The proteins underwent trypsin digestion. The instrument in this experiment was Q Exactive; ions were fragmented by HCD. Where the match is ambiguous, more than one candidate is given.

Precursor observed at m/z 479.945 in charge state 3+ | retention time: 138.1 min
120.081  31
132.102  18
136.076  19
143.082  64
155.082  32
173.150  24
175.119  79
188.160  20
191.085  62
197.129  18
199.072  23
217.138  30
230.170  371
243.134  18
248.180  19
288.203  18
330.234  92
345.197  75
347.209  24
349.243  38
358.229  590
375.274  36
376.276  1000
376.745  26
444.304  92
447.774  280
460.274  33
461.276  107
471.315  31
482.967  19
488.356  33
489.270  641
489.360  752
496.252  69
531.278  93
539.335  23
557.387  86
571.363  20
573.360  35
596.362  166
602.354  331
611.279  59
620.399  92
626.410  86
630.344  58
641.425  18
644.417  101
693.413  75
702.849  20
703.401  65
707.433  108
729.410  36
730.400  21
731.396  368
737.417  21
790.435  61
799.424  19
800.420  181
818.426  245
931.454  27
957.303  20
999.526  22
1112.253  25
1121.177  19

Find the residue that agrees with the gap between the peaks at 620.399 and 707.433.
The interval measures 87.034 and matches serine (S), residue mass 87.032.

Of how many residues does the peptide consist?
Peptide length = 8 residues.

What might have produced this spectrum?
[+229.1629]-IDLC[+57.0215]SMLK[+229.1629]
Probability: 95%

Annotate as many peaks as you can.
y(1) +K[+229.1629] 376.276 | y(2) +L 489.360 | y(3) +M 620.399 | y(4) +S 707.433 | b(3) +[+229.1629]-IDL 571.363 | b(4) +C[+57.0215] 731.396 | b(5) +S 818.426 | b(5)-H2O 800.420 | b(6)-H2O 931.454 | a(4) 703.401 | a(5) 790.435 | tag ion 230.170